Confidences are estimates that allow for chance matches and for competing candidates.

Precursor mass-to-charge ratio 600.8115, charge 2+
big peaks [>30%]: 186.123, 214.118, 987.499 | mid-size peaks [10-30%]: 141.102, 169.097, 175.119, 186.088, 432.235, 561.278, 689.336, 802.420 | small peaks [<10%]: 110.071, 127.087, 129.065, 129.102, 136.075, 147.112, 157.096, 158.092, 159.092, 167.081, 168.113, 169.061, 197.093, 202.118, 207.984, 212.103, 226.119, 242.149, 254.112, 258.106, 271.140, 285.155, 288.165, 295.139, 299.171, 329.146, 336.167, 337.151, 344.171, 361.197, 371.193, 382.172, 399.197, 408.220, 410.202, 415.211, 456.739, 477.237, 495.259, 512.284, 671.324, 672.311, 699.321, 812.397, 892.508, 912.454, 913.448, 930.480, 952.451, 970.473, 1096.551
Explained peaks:
int. VG-CO 129.102
int. VG 157.096
y1-NH3 158.092
Imm-W 159.092
y1 175.119
int. GQ 186.088
a2 186.123
b2-NH3 197.093
b2 214.118
int. QL 242.149
b3-NH3 254.112
int. QE 258.106
b3 271.140
int. VGQ 285.155
int. GQL 299.171
int. QEA 329.146
y5-H2O^2 336.167
y2-NH3 344.171
y2 361.197
int. LQE 371.193
b4-NH3 382.172
b4 399.197
y3-NH3 415.211
y3 432.235
y7-H2O^2 456.739
b5-NH3 495.259
b5 512.284
y4 561.278
y5-H2O 671.324
y5-NH3 672.311
y5 689.336
y6 802.420
y7-NH3 913.448
y7 930.480
y8-NH3 970.473
y8 987.499
Possible identities:
1. NVGQLQEAWR (prob. 0.99)
Modified residues: none
Molecular formula: C52H81N17O16

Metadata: Proteins were digested with trypsin. Spectra were recorded on Q Exactive using HCD fragmentation.